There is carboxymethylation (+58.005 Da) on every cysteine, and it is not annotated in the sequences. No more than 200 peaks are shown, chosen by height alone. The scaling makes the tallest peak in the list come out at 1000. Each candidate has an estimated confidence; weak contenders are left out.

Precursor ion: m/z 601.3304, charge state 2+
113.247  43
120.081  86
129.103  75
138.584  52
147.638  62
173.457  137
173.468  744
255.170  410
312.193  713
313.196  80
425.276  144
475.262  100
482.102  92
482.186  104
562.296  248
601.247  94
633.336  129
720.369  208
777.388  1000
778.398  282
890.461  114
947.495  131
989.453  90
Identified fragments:
633.336 b5
720.369 b6 +S
777.388 b7 +G
778.398 b7 iso1
What it could be:
1) MYPKLSGLHR | 0.75
Neutral mass: 1200.646 Da

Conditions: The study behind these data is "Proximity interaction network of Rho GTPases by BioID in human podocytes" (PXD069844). The sample derives from Homo sapiens. Conditions of this sample: material: immortalized podocytes, streptavidin pulldown. enzyme=trypsin. For these measurements the instrument was Orbitrap Fusion.